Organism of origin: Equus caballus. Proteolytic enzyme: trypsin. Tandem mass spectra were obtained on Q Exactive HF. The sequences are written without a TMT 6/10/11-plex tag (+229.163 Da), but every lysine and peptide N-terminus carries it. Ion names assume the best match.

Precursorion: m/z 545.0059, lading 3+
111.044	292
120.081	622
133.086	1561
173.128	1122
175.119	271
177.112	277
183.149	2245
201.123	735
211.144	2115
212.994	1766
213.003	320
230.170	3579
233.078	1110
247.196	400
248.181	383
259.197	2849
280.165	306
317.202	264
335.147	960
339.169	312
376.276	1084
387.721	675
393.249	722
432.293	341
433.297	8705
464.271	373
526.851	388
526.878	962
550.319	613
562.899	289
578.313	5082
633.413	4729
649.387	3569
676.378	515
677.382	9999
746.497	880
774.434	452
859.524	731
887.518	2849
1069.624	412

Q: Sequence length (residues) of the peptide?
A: Number of residues: 12.

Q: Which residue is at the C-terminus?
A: K, lysine.

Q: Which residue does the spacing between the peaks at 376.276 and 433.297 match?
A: The residue mass of glycine (G) is 57.021, which matches the gap of 57.021.

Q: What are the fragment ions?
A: 376.276 -> y1 +K; 433.297 -> y2 +G; 633.413 -> y4 +SL; 746.497 -> y5 +I; 317.202 -> b1 +S; 464.271 -> b2 +F; 578.313 -> b4 +GG; 677.382 -> b5 +V; 774.434 -> b6 +P; 887.518 -> b7 +L; 1069.624 -> b9-H2O; 550.319 -> a4; 649.387 -> a5; 859.524 -> a7; 173.128 -> int(IS-CO); 183.149 -> int(PL-CO); 201.123 -> int(IS); 211.144 -> int(PL); 120.081 -> imm F; 230.170 -> tag ion

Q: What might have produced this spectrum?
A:
#1 SFGGVPLISLGK | very high

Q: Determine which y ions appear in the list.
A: y1, y2, y4 and y5.

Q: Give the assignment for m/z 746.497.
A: mz=746.497; ion=y5; description=the last 5 residues (ISLGK), charge 1+